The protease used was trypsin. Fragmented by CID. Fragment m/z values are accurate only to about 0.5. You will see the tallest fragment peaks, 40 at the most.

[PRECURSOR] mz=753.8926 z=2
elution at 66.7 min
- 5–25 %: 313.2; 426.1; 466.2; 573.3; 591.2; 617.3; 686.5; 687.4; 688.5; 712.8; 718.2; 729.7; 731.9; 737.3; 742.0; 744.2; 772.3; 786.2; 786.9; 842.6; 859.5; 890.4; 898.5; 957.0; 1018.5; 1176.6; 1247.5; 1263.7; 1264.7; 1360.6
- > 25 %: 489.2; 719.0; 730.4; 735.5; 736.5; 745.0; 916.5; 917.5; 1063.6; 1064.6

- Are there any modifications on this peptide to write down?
  The answer is no.

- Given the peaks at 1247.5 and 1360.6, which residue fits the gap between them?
  The spacing comes out at 113.1. That corresponds to leucine or isoleucine (L/I), residue mass 113.1.

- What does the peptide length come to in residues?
  Length: 13 residues.

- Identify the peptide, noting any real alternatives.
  {"NESIFGELQTQLK": "confident, 99%"}

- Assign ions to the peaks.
  - y4, 489.2
- y5, 617.3
- y6, 730.4
- y7, 859.5
- y8, 916.5
- y9, 1063.6
- y10, 1176.6
- y11, 1263.7
- b5, 591.2
- b8, 890.4
- b9, 1018.5
- b11, 1247.5
- b12, 1360.6
- y8-H2O, 898.5
- b3-H2O, 313.2
- b4-H2O, 426.1
- b5-H2O, 573.3
- parent-H2O 2+, 745.0
- y8 iso1, 917.5
- y9 iso1, 1064.6
- y11 iso1, 1264.7

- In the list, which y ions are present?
  y4, y5, y6, y7, y8, y9, y10 and y11.